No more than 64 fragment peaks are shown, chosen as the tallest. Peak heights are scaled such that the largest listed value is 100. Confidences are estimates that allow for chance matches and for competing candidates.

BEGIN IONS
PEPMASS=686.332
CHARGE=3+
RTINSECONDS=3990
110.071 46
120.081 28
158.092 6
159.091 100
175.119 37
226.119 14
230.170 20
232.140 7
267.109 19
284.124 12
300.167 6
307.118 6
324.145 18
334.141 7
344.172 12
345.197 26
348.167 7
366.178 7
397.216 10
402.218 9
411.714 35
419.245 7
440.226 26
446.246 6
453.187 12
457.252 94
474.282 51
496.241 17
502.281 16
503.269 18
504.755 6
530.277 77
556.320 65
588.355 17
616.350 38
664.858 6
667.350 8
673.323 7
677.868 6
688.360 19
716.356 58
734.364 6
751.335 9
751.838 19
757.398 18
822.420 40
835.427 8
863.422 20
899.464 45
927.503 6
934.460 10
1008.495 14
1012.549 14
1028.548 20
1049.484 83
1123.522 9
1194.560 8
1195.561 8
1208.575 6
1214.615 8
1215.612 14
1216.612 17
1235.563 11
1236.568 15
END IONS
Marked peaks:
mz,ion
175.119,y1
232.140,y2
457.252,y4
556.320,y5
822.420,y7
411.714,y7^2
1008.495,y8
504.755,y8^2
1123.522,y9
1194.560,y10
345.197,b1
402.218,b2
530.277,b3
716.356,b4
863.422,b5
934.460,b6
1049.484,b7
1235.563,b8
751.335,b10^2
158.092,y1-NH3
440.226,y4-NH3
667.350,y6-H2O
496.241,y8-NH3^2
502.281,a3
688.360,a4
835.427,a5
226.119,PQ internal
267.109,HE internal
324.145,WH internal
334.141,FAD internal
348.167,HEV-H2O internal
366.178,HEV internal
453.187,WHE internal
110.071,H immonium
120.081,F immonium
159.091,W immonium
230.170,cleaved tag
1195.561,y10+i
1236.568,b8+i
Proposed sequence: [+229.1629]-DGQWFADWHEVPQGR (prob. 99%)
PTMs: a TMT 6/10/11-plex tag on the N-terminus; Monoisotopic mass: 2055.9754 Da; Intensity explained: 73%; Bonds covered: 12 of 14; Protein match: RNA cytosine C(5)-methyltransferase NSUN2 (Nsun2, Q1HFZ0); Protein positions: 370-384; Protein's organism: Mus musculus; Residues the ladder does not order: H9-E10, P12-Q13
Further peaks fit a co-eluting peptide: [+229.1629]-DTGIPADIWR (2+, m/z 686.87): b2 446.246, y3 474.282, b3 503.269, b4 616.350, y6 757.398, b7 899.464, y8 927.503, b8 1012.549, y9 1028.548

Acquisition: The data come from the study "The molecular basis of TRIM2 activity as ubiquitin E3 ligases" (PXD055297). The study's record names Homo sapiens and Mus musculus. Recorded for this sample: method: TMT isobaric labelling, high pH reversed-phase fractionation, nanoLC-MS/MS DDA; fraction: fraction 10. Peptides were produced with trypsin as the protease. MS2 fragmentation method: HCD.